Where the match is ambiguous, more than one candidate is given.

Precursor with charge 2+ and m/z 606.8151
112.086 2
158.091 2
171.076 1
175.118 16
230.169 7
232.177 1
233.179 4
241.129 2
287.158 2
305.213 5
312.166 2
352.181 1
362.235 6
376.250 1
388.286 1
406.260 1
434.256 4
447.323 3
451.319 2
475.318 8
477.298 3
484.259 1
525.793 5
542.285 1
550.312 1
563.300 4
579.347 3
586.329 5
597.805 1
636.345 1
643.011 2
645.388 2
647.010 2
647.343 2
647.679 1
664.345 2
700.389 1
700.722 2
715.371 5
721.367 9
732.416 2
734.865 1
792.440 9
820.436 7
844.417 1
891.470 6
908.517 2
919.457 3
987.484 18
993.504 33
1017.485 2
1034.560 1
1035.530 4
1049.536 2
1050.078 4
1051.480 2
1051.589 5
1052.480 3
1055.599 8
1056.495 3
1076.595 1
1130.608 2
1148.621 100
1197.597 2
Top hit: [TMTpro]-EETGVAM[Oxidation]R 0.99
Mods: a TMTpro tag on the N-terminus and oxidation on M7
Elemental formula: C43[13C]7H86N12[15N]2O18S
Precursor error: +1.3 ppm
Matched intensity: 23%
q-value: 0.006
Protein's organism: Mus musculus
Residues the ladder does not order: none
Interpreted peaks:
| m/z | ion |
|---|---|
| 175.118 | y1 |
| 434.256 | b1 |
| 563.300 | b2 |
| 664.345 | b3 |
| 721.367 | b4 |
| 820.436 | b5 |
| 891.470 | b6 |
| 158.091 | y1-17 |
| 586.329 | y6-64 |
| 715.371 | y7-64 |
| 406.260 | a1 |
| 636.345 | a3 |
| 792.440 | a5 |
| 597.805 | p-18^2 |
| 112.086 | imm. R-17 |
| 305.213 | intact tag |

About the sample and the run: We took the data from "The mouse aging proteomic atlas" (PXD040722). The material is from Mus musculus. Sample conditions: strain: C57BL/6J; genotype: wild type; mixed in run: ages 6, 15, 24 and 30 months. Proteolysis: trypsin. MS used: Orbitrap Fusion Lumos.